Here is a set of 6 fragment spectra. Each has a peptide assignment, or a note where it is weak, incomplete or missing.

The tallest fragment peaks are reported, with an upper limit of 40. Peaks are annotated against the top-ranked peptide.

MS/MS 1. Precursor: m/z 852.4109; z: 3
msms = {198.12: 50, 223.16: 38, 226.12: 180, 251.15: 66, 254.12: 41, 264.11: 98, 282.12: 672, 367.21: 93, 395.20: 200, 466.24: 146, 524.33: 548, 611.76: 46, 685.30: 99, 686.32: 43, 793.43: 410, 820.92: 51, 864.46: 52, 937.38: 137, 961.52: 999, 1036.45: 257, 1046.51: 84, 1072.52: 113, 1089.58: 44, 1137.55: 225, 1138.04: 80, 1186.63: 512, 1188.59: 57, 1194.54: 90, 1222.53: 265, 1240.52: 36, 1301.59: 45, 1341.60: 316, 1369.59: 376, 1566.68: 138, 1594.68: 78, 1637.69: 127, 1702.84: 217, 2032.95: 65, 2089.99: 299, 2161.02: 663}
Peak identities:
y4 524.33
y7 793.43
y8 864.46
y9 961.52
y10 1089.58
y11 1186.63
y18 2032.95
y19 2089.99
y20 2161.02
y21++ 1137.55
b3 282.12
b4 395.20
b5 466.24
b7 686.32
b10 937.38
b11 1036.45
b12 1222.53
b12++ 611.76
b13 1369.59
b13++ 685.30
b3-H2O 264.11
a3 254.12
a4 367.21
a12 1194.54
a13 1341.60
int(PQ-CO) 198.12
int(HL-CO) 223.16
int(PQ) 226.12
int(HL) 251.15
Candidates:
1. SGHLAGYGGDVWFPQPAPGDHVLR and a sodium ion in place of a proton (+21.982 Da), position not fixed by the fragments, probability 0.90

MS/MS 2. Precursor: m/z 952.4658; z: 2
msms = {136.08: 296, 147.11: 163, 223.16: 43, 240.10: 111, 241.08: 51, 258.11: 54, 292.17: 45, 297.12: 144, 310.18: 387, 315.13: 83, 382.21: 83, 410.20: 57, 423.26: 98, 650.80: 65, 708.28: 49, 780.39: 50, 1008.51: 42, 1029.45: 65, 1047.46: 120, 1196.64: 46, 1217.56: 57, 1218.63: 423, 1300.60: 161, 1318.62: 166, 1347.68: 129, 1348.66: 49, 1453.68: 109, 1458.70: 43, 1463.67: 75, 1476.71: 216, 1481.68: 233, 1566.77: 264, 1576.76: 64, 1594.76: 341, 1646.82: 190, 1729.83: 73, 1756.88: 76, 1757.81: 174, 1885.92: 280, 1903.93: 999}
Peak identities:
y1 147.11
y2 310.18
y3 423.26
y10 1196.64
y11 1347.68
y12 1476.71
y14 1646.82
b2 258.11
b3 315.13
b6 708.28
b9 1047.46
b11 1217.56
b12 1318.62
b13 1481.68
b14 1594.76
b15 1757.81
y2-H2O 292.17
y12-H2O 1458.70
y15-H2O 1756.88
b2-H2O 240.10
b2-NH3 241.08
b3-H2O 297.12
b4-H2O 410.20
b9-H2O 1029.45
b12-H2O 1300.60
b13-H2O 1463.67
b14-H2O 1576.76
a13 1453.68
a14 1566.77
a15 1729.83
prec 1903.93
imm(Y) 136.08
Candidates:
1. EQGLEEPIEVATYLYK with a sodium ion in place of a proton (+21.982 Da) (unlocalised), probability 0.90
Protein: Pyruvate decarboxylase (BJF96_g10023, A0A2J8D0J1)

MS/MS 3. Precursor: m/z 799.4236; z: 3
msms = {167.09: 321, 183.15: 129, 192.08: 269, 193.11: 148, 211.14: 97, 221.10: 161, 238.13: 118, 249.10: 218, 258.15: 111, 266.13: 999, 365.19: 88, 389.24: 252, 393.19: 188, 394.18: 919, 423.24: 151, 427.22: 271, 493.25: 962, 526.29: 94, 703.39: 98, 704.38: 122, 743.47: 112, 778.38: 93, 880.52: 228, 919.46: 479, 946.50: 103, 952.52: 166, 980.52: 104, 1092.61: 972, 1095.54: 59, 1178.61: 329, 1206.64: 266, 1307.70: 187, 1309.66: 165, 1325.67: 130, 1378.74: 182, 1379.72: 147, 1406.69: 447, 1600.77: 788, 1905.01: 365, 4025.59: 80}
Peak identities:
y3 389.24
y6 743.47
y7 880.52
y9 1092.61
y10 1206.64
y11 1307.70
y12 1378.74
y17++ 952.52
b2 266.13
b3 394.18
b4 493.25
b6 703.39
b8 919.46
y2-H2O 258.15
a2 238.13
int(PI-CO) 183.15
int(PI) 211.14
int(HQV) 365.19
int(PITD) 427.22
int(PDHLQI) 704.38
Candidates:
1. [+57.0215]-AHQVPITDVATNPDHLQILEK, probability 0.60
2. AH[+57.0215]QVPITDVATNPDHLQILEK, probability 0.10
The fragments leave the site open.

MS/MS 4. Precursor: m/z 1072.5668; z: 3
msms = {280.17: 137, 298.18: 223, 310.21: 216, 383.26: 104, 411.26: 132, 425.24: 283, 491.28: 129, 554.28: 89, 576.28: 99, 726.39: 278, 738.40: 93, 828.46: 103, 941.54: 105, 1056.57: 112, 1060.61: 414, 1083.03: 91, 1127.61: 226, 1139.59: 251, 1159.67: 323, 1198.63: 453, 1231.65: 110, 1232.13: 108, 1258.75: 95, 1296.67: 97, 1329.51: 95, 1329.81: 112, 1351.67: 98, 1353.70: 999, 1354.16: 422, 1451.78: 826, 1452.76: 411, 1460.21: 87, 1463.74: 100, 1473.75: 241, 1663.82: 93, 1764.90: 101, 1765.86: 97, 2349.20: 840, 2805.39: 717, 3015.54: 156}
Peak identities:
y5 491.28
y8 828.46
y9 941.54
y10 1056.57
y11 1127.61
y12 1198.63
y15 1451.78
y15++ 726.39
y21++ 1083.03
y22++ 1139.59
y23 2349.20
y24++ 1231.65
y26++ 1353.70
y27 2805.39
y29 3015.54
b3 298.18
b4 411.26
b12 1351.67
b16 1764.90
b3-H2O 280.17
a4 383.26
int(PLV) 310.21
int(PLVD) 425.24
int(PLVDE) 554.28
Candidates:
1. LSPLVDELALYDVVNTPGVAADLSHISSVAK, carrying a sodium ion in place of a proton (+21.982 Da) at an undetermined site, probability 0.90

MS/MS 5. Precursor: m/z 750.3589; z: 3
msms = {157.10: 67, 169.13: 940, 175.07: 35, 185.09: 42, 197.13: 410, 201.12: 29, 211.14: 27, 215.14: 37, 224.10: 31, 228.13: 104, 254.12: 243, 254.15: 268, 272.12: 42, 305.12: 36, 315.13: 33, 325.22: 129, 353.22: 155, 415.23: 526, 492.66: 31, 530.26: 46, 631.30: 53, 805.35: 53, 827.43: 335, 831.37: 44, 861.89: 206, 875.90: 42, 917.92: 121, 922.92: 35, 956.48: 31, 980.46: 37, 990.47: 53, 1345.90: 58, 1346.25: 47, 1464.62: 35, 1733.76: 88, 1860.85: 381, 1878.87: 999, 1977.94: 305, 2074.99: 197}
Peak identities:
y4 415.23
y5 530.26
y6 631.30
y8 827.43
y15++ 805.35
y16++ 861.89
y18 1878.87
y19 1977.94
y20 2074.99
b2 175.07
b3 272.12
y18-H2O 1860.85
y19-H2O++ 980.46
b3-H2O 254.12
int(VG) 157.10
int(PV-CO) 169.13
int(SP) 185.09
int(PV) 197.13
int(LS) 201.12
int(IN) 228.13
int(PVGV) 353.22
Candidates:
1. SSPVGVINLSEATEPVTDGPNK + a calcium ion in place of two protons (+37.947 Da) (site open), probability 0.40

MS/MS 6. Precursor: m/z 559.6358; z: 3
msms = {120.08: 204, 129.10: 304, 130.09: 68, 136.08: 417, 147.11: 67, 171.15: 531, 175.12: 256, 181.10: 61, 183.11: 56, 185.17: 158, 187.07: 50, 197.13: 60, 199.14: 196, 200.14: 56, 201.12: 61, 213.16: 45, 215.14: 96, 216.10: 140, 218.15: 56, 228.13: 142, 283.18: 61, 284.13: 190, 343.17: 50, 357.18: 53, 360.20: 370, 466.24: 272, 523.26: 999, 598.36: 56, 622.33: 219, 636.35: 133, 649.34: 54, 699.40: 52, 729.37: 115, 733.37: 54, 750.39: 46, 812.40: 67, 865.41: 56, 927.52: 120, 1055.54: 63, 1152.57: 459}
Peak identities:
y1 175.12
y4 360.20
y5 523.26
y6 622.33
y7 750.39
y8 865.41
b2 199.14
b5 598.36
b6 699.40
b8 927.52
y4-NH3 343.17
y7-NH3 733.37
a2 171.15
int(VT-H2O) 183.11
int(TL-H2O) 197.13
int(QV-CO) 200.14
int(VT) 201.12
int(TL) 215.14
int(QV) 228.13
int(LDQ) 357.18
imm(Y) 136.08
Candidates:
1. VVDK[+57.0215]VTLDQVYGGAR, probability 0.40
2. VVD[+57.0215]KVTLDQVYGGAR, probability 0.20
3. [+57.0215]-VVDKVTLDQVYGGAR, probability 0.10
The fragments leave the site open.

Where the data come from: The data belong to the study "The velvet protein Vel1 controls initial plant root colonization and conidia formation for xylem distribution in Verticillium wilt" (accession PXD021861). The sample material stems from Verticillium dahliae JR2. Digestion protease: trypsin. Analysis was carried out on Q Exactive HF. Peaks come from MaxQuant's processed lists, in which most multiply charged fragments are given as 1+.